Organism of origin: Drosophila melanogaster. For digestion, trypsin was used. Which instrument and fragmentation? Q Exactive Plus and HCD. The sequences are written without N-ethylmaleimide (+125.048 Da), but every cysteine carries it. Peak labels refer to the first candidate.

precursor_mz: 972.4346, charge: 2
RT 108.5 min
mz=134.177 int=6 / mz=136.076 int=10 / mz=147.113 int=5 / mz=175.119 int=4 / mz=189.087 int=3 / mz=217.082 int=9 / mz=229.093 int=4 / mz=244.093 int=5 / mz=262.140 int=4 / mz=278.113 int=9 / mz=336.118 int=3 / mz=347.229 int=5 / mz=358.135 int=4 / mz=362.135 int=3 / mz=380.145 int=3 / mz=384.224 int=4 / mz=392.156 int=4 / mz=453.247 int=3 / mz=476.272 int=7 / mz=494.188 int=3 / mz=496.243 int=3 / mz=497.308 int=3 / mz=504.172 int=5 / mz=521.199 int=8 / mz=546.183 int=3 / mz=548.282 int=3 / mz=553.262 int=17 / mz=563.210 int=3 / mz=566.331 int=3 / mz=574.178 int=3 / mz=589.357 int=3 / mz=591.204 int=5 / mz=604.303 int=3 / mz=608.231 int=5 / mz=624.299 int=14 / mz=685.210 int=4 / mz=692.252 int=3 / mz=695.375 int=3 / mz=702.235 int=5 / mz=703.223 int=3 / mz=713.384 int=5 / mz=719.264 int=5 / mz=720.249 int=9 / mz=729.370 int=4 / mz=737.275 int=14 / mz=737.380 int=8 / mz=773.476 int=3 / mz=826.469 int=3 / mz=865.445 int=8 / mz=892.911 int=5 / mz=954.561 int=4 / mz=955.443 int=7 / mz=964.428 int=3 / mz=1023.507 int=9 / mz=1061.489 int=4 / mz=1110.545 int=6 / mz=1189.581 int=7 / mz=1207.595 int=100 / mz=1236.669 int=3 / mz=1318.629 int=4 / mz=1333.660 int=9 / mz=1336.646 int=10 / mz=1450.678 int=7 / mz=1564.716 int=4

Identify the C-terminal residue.
Lysine, written K.

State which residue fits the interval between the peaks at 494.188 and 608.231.
Gap 114.043: asparagine (N), residue mass 114.043.

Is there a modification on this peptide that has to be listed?
None.

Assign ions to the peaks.
147.113 y1 +K
262.140 y2 +D
496.243 y4 +SF
553.262 y5 +G
624.299 y6 +A
737.380 y7 +L
865.445 y9 +GA
1023.507 y11 +GT
1110.545 y12 +S
1207.595 y13 +P
604.303 y13^2
1336.646 y14 +E
1450.678 y15 +N
1564.716 y16 +N
217.082 b2 +SE
380.145 b3 +Y
494.188 b4 +N
608.231 b5 +N
737.275 b6 +E
1189.581 y13-18
1318.629 y14-18
362.135 b3-18
591.204 b5-17
719.264 b6-18
720.249 b6-17
189.087 a2
229.093 int NN
244.093 int NE
278.113 int YN
358.135 int NNE
392.156 int YNN
521.199 int EYNN
136.076 imm. Y

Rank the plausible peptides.
  SEYNNEPSGTGALAGSFDK (confidence 0.99)